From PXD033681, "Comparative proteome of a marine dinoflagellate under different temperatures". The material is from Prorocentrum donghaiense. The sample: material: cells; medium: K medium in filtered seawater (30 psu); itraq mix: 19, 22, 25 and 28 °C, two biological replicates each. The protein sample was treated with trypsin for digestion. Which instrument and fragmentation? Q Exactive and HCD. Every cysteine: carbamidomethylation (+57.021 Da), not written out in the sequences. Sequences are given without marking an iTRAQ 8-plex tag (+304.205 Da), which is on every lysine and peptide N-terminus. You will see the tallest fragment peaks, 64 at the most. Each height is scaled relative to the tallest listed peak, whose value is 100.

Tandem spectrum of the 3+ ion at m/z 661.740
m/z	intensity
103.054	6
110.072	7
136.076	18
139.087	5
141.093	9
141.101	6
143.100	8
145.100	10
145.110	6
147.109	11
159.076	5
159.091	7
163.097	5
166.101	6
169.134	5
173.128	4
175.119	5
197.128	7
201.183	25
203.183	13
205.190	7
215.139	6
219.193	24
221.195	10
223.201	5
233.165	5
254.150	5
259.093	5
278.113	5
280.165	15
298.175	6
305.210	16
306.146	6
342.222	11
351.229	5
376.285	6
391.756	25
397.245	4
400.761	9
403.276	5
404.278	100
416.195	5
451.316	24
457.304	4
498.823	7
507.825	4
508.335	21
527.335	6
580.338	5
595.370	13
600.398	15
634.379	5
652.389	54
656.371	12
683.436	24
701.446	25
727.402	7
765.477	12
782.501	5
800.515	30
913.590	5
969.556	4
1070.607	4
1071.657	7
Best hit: VPVTVITGFLGSGK
P(correct): 99%
Mods: only the fixed ones | Formula: C78[13C]14H155N21[15N]2O24 | Protein: CobW/HypB/UreG nucleotide-binding domain-containing protein (PCOR1329_LOCUS49871, A0ABN9UMG1) | Neutral mass: 1982.198 Da | Residues the ladder does not order: P2-V3
Peaks accounted for: y1 at 451.316, y2 at 508.335, y3 at 595.370, y4 at 652.389, y5 at 765.477, y7 at 969.556, y8 at 1070.607, b1 at 404.278, b3 at 600.398, b4 at 701.446, b5 at 800.515, b6 at 913.590, b8 at 1071.657, y4-H2O at 634.379, b4-H2O at 683.436, b5-H2O at 782.501, a1 at 376.285, int(TG) at 159.076, int(PV-CO) at 169.134, int(PV) at 197.128, int(IT) at 215.139, int(PVT-H2O) at 280.165, int(PVT) at 298.175, tag ion at 305.210